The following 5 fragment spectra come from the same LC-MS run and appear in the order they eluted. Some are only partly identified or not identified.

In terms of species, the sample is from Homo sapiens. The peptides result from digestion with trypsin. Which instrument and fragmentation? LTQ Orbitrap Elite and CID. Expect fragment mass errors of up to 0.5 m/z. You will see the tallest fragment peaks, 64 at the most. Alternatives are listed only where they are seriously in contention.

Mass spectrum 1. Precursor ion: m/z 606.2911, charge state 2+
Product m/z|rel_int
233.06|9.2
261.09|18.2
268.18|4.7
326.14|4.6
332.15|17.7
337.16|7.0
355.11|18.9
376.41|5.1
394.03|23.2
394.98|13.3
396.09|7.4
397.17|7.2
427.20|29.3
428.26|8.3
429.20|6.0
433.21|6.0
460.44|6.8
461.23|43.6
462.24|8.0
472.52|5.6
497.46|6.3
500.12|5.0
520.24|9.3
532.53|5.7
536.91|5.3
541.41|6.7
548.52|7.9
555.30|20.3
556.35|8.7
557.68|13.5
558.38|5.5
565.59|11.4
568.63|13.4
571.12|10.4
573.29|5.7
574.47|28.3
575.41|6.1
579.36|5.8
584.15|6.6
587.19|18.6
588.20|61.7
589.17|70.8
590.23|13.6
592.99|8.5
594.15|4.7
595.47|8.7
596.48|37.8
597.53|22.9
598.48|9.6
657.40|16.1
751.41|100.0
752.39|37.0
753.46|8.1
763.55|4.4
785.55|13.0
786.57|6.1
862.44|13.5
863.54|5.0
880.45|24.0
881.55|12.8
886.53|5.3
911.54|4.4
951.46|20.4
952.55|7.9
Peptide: M[Oxidation]LAEPVKTC[Trioxidation]R
Est. probability: 0.90
Mass error: -0.8 ppm; Protein match: Methylcytosine dioxygenase TET2 (TET2, Q6N021); Taxon: Homo sapiens; Residues whose order the peaks leave open: M1-L2, C9-R10
Matched peaks: 261.09: b2; 326.14: y2; 332.15: b3; 376.41: y6^2+; 427.20: y3; 428.26: y3 isotope; 433.21: a4; 461.23: b4; 462.24: b4 isotope; 555.30: y4; 556.35: y4 isotope; 558.38: b5; 657.40: b6; 751.41: y6; 752.39: y6 isotope; 785.55: b7; 786.57: b7 isotope; 862.44: y7-H2O; 863.54: y7-H2O isotope; 880.45: y7; 881.55: y7 isotope; 886.53: b8; 951.46: y8; 952.55: y8 isotope

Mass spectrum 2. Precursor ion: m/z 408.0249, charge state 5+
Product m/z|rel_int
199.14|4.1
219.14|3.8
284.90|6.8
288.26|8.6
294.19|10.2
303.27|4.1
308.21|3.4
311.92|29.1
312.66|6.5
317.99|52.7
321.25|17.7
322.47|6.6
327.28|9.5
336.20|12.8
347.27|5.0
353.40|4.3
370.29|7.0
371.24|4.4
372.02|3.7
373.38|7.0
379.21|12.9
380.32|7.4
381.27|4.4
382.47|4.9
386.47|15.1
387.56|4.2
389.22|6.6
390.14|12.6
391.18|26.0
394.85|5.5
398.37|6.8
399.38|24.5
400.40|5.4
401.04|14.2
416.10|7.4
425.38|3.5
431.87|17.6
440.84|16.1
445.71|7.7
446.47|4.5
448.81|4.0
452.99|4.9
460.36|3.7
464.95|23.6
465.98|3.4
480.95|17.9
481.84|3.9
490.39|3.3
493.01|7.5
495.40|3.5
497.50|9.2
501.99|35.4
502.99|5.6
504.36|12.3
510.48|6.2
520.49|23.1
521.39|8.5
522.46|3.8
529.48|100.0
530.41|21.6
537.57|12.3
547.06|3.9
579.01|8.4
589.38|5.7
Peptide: VVHASDK[Acetyl]TVEVKPGMK[Acetyl]AR
Est. probability: 0.60
Runners-up: VVHASDK[Acetyl]TVEVK[Acetyl]PGMKAR (confidence 0.25)
Protein match: Histone acetyltransferase p300 (EP300, Q09472); Taxon: Homo sapiens
Matched peaks, taking the likeliest candidate: 199.14: b2; 336.20: b3; 386.47: y10^3+; 440.84: b8^2+; 464.95: y8^2+; 529.48: y9^2+; 579.01: y10^2+

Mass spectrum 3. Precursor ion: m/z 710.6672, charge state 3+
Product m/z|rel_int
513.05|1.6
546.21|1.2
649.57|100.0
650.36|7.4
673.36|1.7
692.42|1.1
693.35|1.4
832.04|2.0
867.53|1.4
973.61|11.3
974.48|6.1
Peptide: LAPDAYNNQIEYEHRAPE
Est. probability: 0.60
Matched peaks: 649.57: y16^3+; 832.04: y13^2+; 973.61: y16^2+

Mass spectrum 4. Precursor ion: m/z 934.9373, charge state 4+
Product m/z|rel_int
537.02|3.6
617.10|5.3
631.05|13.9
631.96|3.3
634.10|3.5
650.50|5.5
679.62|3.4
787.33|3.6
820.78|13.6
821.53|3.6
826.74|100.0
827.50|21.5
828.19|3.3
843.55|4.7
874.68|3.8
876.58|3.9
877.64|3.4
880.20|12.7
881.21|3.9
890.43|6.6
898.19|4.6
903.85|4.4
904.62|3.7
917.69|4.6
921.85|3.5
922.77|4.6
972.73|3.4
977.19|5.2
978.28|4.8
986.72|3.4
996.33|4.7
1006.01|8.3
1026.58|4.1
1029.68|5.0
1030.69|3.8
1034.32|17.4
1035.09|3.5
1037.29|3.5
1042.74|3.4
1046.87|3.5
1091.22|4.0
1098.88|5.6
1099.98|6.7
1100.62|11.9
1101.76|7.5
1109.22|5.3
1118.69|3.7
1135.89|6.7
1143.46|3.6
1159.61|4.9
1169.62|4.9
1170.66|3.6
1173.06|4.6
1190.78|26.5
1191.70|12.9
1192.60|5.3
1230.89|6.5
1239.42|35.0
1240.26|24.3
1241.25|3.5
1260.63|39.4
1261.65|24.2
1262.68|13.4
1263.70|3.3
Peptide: LGYTTGHIWAC[Carbamidomethyl]PPSEGDDYIFHC[Carbamidomethyl]HPPDQKIPK
Est. probability: 0.90
Mass error: -1.0 ppm; Protein match: Histone acetyltransferase p300 (EP300, Q09472); Taxon: Homo sapiens; Residues whose order the peaks leave open: L1-I8, W9-A10, P13-E15, G16-K32
Matched peaks: 631.05: b11^2+; 820.78: y21-H2O^3+ or y21-NH3^3+; 826.74: y21^3+; 843.55: b8; 880.20: y22^3+; 1034.32: y17^2+; 1100.62: b10; 1101.76: b10 isotope; 1190.78: y20^2+; 1239.42: y21^2+; 1260.63: b11; 1261.65: b11 isotope

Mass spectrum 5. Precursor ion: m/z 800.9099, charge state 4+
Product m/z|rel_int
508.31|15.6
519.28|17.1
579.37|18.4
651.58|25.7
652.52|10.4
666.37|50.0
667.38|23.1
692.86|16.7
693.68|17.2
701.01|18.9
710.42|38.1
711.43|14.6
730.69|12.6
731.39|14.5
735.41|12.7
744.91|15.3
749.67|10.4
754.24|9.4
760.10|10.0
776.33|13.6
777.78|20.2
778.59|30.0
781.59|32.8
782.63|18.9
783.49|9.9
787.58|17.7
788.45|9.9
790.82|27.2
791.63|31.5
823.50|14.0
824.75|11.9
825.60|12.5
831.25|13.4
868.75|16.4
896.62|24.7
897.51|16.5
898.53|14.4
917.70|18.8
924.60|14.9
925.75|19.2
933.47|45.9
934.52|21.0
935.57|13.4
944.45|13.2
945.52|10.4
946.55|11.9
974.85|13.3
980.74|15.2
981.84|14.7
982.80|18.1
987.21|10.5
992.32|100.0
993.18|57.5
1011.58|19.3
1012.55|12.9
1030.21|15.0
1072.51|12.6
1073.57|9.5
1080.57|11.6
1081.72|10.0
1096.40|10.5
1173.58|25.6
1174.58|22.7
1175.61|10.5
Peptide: LLGDDPKEEEKLESHLQNLSTLMAPTYK as its M+1 isotope
Est. probability: 0.75
Runners-up: LLGDDPKEEEKLESHLQ[Deamidated]NLSTLMAPTYK (confidence 0.10)
Matched peaks, taking the likeliest candidate: 508.31: y4; 579.37: y5; 710.42: y6; 711.43: y6 isotope; 823.50: y7; 924.60: y8; 992.32: y26^3+; 1011.58: y9; 1012.55: y9 isotope